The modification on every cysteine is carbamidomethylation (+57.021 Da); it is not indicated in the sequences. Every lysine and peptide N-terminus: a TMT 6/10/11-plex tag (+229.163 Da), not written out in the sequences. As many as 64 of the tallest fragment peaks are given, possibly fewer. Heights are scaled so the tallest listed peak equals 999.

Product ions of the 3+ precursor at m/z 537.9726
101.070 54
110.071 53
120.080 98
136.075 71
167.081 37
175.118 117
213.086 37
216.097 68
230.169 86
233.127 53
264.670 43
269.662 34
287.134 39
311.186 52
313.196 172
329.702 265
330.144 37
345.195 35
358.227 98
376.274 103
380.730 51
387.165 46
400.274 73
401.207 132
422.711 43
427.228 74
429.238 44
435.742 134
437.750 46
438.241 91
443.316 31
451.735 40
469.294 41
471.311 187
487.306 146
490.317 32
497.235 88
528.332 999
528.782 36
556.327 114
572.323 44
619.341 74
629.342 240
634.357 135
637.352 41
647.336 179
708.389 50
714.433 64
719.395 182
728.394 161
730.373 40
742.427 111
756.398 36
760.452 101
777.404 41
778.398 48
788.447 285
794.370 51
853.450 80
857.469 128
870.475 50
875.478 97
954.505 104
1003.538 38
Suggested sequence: DGLGGLPDIVRDR
P(correct): 99%
Elemental formula: C66[13C]4H119N20[15N]O22
Theoretical neutral mass: 1610.8943 Da
Mass error: +1.0 ppm
Explained intensity: 30%
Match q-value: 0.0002
Measured neutral mass: 1610.896 Da
Assignments:
y5++ 329.702
b5 629.342
b12++ 719.395
a3 487.306
y12++ 634.357
y7++ 435.742
y1 175.118
b6 742.427
b8 954.505
intact tag 230.169
y7-NH3 853.450
y7-NH3++ 427.228
a6 714.433
y7 870.475
b4 572.323
y6-NH3 756.398
b1 345.195

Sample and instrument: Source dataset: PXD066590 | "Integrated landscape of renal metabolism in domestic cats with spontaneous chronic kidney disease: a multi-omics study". Sample source (organism): Felis catus. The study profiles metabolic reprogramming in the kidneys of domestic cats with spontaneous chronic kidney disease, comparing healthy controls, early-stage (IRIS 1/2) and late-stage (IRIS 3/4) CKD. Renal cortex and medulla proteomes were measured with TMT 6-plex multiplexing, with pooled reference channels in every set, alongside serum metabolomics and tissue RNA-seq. Sample details: material: kidney cortex. Enzyme used for proteolysis: trypsin. The peptides were measured on Orbitrap Fusion Lumos.